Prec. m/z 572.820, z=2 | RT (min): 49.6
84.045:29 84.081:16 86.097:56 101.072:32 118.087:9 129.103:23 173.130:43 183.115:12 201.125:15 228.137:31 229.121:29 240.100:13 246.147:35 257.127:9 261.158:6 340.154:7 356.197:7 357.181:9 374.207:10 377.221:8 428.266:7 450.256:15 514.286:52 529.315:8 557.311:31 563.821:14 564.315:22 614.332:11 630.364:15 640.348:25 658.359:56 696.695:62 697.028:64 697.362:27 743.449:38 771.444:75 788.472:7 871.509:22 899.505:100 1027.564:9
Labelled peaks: y1 +V (118.087), y2 +Q (246.147), y3 +Q (374.207), b4 (428.266), b5 +E (557.311), b6 +T (658.359), b7 +L (771.444), b8 +Q (899.505), b8 2+ (450.256), b9 +Q (1027.564), b9 2+ (514.286), y2-H2O (228.137), y2-NH3 (229.121), y3-H2O (356.197), y3-NH3 (357.181), b6-H2O (640.348), b7-H2O 2+ (377.221), a5 (529.315), a6 (630.364), a7 (743.449), a8 (871.509), precursor-H2O 2+ (563.821), precursor-NH3 2+ (564.315), int. LS-CO (173.130), int. LS-H2O (183.115), int. LS (201.125), int. QQ (257.127), immonium E-H2O (84.045), immonium L/I (86.097), immonium Q (101.072)
Proposed sequence: RLSAETLQQV (very high, 99%)
PTMs: none; Share of listed intensity explained: 78%; Bond coverage: 6 of 9; From protein: Pseudouridylate synthase 1 homolog (PUS1, Q9Y606)

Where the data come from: The sample originates from Homo sapiens. Experimental condition: run type: fraction series; strain: SK-N-MC expressing HLA-A*02:01; material: cells; health: Ewing sarcoma; treatment: interferon gamma; dose: 100 IU/mL; time: 24 h; extract: HLA class I peptides (bb7.2 immunoprecipitation); fraction: 6. Peptides analyzed as is, no protease digest. Instrument: Orbitrap Fusion; fragmentation: HCD.